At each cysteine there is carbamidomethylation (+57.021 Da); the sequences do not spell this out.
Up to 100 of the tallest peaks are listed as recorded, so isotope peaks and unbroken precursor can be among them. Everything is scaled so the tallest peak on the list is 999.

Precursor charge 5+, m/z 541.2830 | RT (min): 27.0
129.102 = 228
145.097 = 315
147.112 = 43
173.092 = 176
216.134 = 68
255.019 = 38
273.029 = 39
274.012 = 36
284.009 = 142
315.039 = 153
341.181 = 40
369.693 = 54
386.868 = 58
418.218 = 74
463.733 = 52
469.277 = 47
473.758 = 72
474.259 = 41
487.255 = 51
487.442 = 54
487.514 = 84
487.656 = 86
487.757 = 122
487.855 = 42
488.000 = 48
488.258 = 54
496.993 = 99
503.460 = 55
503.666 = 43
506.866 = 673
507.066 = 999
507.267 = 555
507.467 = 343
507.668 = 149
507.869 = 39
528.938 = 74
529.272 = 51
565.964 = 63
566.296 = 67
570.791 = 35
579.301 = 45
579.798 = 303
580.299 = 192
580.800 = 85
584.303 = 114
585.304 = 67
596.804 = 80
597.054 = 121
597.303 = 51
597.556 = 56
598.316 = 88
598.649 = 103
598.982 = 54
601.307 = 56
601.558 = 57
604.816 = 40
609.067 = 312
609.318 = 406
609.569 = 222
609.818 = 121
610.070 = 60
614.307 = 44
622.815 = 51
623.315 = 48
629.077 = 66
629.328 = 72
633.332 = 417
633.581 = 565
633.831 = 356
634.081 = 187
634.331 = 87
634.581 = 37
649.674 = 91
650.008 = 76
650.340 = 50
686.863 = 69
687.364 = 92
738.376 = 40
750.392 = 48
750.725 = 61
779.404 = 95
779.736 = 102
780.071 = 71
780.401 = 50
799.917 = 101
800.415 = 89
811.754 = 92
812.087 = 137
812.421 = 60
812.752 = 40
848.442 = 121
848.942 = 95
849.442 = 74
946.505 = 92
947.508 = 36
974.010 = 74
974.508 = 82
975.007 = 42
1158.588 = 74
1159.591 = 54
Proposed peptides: {"TAPPSSSKPGPPPQSKPN(deam)SSFRPPQK": 0.99}
Formula: C119H188N34O38 | Error: -1.4 ppm | Share of listed intensity explained: 58% | Cleavages seen: 14 of 25 | Taxon: Homo sapiens
Labelled peaks: 147.112 y1, 469.277 y4, 946.505 y8, 473.758 y8 2+, 1158.588 y10, 579.798 y10 2+, 386.868 y10 3+, 687.364 y12 2+, 799.917 y14 2+, 848.442 y15 2+, 565.964 y15 3+, 598.316 y16 3+, 974.010 y18 2+, 649.674 y18 3+, 750.392 y21 3+, 779.404 y22 3+, 811.754 y23 3+, 506.866 y24 5+, 173.092 b2, 601.307 b13 2+, 129.102 y1-H2O, 570.791 y10-H2O 2+, 738.376 b8-H2O, 369.693 b8-H2O 2+, 418.218 b9-H2O 2+, 145.097 a2, 341.181 internal KPN(deam), 488.258 internal SFRP, 584.303 internal PPSSSK, 474.259 y8 2+ M+1, 507.066 y24 5+ M+1, 507.267 y24 5+ M+2, 507.467 y24 5+ M+3, 566.296 y15 3+ M+1, 580.299 y10 2+ M+1, 580.800 y10 2+ M+2, 585.304 internal PPSSSK M+1, 598.649 y16 3+ M+1, 598.982 y16 3+ M+2, 650.008 y18 3+ M+1, 650.340 y18 3+ M+2, 750.725 y21 3+ M+1, 779.736 y22 3+ M+1, 780.071 y22 3+ M+2, 780.401 y22 3+ M+3, 800.415 y14 2+ M+1, 812.087 y23 3+ M+1, 812.421 y23 3+ M+2, 812.752 y23 3+ M+3, 848.942 y15 2+ M+1, 849.442 y15 2+ M+2, 947.508 y8 M+1, 974.508 y18 2+ M+1, 975.007 y18 2+ M+2, 1159.591 y10 M+1

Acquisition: The sample was prepared from Homo sapiens. Fragmentation = HCD.